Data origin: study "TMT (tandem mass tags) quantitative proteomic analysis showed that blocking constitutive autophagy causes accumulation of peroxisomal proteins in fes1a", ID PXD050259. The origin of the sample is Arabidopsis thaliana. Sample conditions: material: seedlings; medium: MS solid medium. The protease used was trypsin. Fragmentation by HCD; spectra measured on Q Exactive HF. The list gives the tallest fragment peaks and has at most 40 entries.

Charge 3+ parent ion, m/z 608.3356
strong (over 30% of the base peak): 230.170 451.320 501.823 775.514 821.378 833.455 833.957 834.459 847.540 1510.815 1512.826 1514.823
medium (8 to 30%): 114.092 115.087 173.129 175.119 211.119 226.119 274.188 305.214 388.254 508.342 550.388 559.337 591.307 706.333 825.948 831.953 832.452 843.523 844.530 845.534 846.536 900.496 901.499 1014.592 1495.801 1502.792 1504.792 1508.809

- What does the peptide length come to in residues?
  It contains 11 residues.

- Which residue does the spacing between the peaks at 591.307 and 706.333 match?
  gap=115.026; residue=aspartate (D); residue mass=115.027

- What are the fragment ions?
  451.320 y1, 550.388 y2, 388.254 y4(2+), 501.823 y6(2+), 559.337 y7(2+), 591.307 b3, 706.333 b4, 305.214 whole tag

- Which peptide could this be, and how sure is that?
  [TMTpro]-GNDDDARPQVK[TMTpro]
Chance of being right: 99%
Alternative assignments: none close